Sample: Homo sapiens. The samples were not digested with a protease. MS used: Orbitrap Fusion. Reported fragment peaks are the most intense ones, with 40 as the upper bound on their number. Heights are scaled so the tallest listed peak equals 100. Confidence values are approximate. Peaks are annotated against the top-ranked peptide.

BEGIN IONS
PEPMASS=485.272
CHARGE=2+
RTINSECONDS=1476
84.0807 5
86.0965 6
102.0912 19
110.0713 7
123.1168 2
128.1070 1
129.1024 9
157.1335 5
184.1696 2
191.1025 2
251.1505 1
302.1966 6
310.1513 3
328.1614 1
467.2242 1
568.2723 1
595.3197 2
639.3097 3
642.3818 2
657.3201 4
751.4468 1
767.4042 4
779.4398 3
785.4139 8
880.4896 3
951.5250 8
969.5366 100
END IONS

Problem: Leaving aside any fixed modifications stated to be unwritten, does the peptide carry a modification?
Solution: Nope.

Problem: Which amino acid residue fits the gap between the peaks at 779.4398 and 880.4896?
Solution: The spacing comes out at 101.0498. That corresponds to threonine (T), residue mass 101.0477.

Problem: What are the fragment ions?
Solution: 191.1025 y2, 328.1614 y3, 657.3201 y6, 785.4139 y7, 642.3818 b6, 779.4398 b7, 880.4896 b8, 310.1513 y3-H2O, 639.3097 y6-H2O, 767.4042 y7-H2O, 157.1335 a2, 751.4468 a7, 969.5366 precursor, 467.2242 SELH internal, 84.0807 immonium K-NH3, 86.0965 immonium L/I, 110.0713 immonium H

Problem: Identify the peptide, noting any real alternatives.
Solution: ALKSELHTA
Confidence: very strong, 99%

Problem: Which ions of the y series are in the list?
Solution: y2, y3, y6 and y7.

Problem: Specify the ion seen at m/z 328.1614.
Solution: m/z 328.1614, ion y3, the last 3 residues (HTA), charge 1+.

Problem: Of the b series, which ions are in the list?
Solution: b6, b7 and b8.

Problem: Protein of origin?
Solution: Coiled-coil domain-containing protein 171 (CCDC171, Q6TFL3), residues 1233 to 1241.